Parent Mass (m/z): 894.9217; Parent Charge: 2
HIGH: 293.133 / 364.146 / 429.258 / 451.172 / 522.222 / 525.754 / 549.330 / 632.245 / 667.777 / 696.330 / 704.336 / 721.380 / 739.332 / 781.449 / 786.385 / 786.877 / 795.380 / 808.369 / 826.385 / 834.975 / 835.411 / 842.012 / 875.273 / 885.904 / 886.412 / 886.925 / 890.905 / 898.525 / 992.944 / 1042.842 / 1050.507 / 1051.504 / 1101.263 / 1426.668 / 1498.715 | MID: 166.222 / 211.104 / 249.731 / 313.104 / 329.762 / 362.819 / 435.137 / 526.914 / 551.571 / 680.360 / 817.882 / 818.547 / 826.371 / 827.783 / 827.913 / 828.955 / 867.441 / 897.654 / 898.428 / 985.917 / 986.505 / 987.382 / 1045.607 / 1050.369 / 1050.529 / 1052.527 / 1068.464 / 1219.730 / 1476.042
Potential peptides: {"AEYFLDSQNGDKKHH": "99%"}
Theoretical neutral mass: 1787.8227 Da
Bonds covered: 7 of 14
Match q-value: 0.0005
Measured neutral mass: 1787.829 Da
Residues the ladder does not order: A1-Y3, F4-D6, G10-D11
What each peak is: 293.13 y(2), 364.15 b(3), 525.75 y(9)++, 549.33 y(4), 704.34 y(6)-NH3, 721.38 y(6), 739.33 b(6), 808.37 b(14)-H2O++, 826.37 b(7), 835.41 y(7), 885.90 prec-H2O++, 886.41 prec-NH3++, 1050.51 y(9), 1051.50 y(9) 13C, 1068.46 b(9)

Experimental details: Source organism: Mus musculus. Sample details: material: liver; extract: endogenous peptide extract. No protease step here; the peptides were measured undigested. These spectra were measured on timsTOF HT.